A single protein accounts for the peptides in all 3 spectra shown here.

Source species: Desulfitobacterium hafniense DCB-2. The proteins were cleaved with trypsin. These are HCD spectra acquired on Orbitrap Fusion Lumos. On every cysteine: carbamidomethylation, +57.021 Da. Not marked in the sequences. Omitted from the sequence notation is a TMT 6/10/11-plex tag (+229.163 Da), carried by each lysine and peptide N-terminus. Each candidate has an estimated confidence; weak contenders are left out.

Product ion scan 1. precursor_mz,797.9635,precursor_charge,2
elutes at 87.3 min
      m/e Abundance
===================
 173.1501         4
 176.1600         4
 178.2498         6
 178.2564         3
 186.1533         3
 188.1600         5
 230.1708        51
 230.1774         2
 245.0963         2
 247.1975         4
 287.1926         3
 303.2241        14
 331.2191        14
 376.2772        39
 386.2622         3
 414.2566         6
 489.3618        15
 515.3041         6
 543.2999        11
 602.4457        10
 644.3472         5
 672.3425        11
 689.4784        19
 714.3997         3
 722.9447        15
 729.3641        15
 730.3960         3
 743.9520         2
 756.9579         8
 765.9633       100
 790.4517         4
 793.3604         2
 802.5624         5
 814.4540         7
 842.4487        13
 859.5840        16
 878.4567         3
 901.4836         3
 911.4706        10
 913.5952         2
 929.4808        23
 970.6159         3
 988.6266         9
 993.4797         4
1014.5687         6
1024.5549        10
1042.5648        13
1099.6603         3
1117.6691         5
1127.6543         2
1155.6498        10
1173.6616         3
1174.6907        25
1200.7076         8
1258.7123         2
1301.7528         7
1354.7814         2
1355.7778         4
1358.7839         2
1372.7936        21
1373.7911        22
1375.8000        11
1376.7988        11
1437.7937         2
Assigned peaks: 376.2772 = y1, 489.3618 = y2, 602.4457 = y3, 689.4784 = y4, 802.5624 = y5, 859.5840 = y6, 988.6266 = y7, 1117.6691 = y8, 331.2191 = b1, 793.3604 = b5, 993.4797 = b7, 970.6159 = y7-H2O, 1099.6603 = y8-H2O, 1200.7076 = y9-CH4SO, 414.2566 = b2-CH4SO, 543.2999 = b3-CH4SO, 672.3425 = b4-CH4SO, 729.3641 = b5-CH4SO, 842.4487 = b6-CH4SO, 929.4808 = b7-CH4SO, 1042.5648 = b8-CH4SO, 1155.6498 = b9-CH4SO, 303.2241 = a1, 765.9633 = prec-CH4SO++, 230.1708 = tag ion
Best candidate: TM[Oxidation]EEGLSLIK (0.99)

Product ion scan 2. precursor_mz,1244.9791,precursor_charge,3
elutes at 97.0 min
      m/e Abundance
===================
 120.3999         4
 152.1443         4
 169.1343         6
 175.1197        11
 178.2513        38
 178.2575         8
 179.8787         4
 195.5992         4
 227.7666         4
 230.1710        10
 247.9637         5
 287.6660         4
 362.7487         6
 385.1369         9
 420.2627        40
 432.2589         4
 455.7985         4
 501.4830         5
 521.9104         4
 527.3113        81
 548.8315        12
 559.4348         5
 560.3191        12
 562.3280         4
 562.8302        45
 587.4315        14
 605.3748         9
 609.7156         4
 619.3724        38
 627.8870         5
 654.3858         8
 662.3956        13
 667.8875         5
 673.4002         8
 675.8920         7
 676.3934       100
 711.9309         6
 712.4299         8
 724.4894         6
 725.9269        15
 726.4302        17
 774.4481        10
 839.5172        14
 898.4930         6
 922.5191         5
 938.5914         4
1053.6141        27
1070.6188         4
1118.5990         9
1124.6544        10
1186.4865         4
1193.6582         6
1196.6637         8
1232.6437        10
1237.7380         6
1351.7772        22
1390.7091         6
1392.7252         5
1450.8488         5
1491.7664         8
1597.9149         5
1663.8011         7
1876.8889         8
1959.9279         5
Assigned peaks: 175.1197 = y1, 432.2589 = y4, 560.3191 = y5, 673.4002 = y6, 774.4481 = y7, 587.4315 = b1, 724.4894 = b2, 362.7487 = b2++, 839.5172 = b3, 420.2627 = b3++, 938.5914 = b4, 1053.6141 = b5, 527.3113 = b5++, 1124.6544 = b6, 562.8302 = b6++, 1237.7380 = b7, 619.3724 = b7++, 1351.7772 = b8, 676.3934 = b8++, 1450.8488 = b9, 725.9269 = b9++, 1597.9149 = b10, 1118.5990 = y10-CH4SO, 1232.6437 = y11-CH4SO, 1390.7091 = y13-CH4SO, 1491.7664 = y14-CH4SO, 1663.8011 = y16-CH4SO, 559.4348 = a1, 385.1369 = internal PDGD, 230.1710 = tag ion, 726.4302 = b9++ iso1
Best candidate: KHDVDALNVFPVPDGDTGTNM[Oxidation]NFTIQSAVR (0.99)

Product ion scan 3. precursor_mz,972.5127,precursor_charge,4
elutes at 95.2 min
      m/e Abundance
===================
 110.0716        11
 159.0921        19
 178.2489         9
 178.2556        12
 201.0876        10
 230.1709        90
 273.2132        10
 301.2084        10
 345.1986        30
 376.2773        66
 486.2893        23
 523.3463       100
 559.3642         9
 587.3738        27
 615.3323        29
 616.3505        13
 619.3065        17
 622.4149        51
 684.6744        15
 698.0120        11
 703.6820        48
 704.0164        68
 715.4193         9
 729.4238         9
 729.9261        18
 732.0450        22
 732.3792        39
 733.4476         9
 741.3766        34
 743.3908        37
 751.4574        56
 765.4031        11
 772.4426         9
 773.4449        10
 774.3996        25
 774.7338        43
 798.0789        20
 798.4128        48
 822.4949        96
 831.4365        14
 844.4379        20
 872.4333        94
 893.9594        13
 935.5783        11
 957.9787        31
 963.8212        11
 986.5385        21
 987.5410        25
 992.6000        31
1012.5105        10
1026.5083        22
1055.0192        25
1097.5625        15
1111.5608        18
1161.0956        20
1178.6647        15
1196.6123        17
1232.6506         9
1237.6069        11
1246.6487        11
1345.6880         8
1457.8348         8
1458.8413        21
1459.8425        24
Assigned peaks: 376.2773 = y1, 523.3463 = y2, 622.4149 = y3, 751.4574 = y4, 822.4949 = y5, 935.5783 = y6, 992.6000 = y7, 1178.6647 = y9, 301.2084 = b1, 486.2893 = b3, 615.3323 = b4, 743.3908 = b5, 872.4333 = b6, 1026.5083 = b8, 957.9787 = b14++, 684.6744 = b15+++, 1055.0192 = b16++, 703.6820 = b16+++, 1111.5608 = b17++, 741.3766 = b17+++, 1161.0956 = b18++, 774.3996 = b18+++, 1196.6123 = b19++, 798.0789 = b19+++, 733.4476 = y4-H2O, 273.2132 = a1, 844.4379 = a6, 201.0876 = internal AE, 616.3505 = internal EEK, 110.0716 = immonium H, 230.1709 = tag ion, 704.0164 = b16+++ iso1, 774.7338 = b18+++ iso1, 798.4128 = b19+++ iso1
Best candidate: AGQEQEPGSGEEKEHGIVAVAM[Oxidation]GEGIAEVFK (0.99)

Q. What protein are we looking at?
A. Dak phosphatase (Dhaf_3837, B8FS65).

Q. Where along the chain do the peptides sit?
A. KHDVDALNVFPVPDGDTGTNMNFTIQSAVR (29-58), AGQEQEPGSGEEKEHGIVAVAMGEGIAEVFK (330-360), TMEEGLSLIK (448-457).

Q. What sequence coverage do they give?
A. That is 71 of 560 residues, so 13%.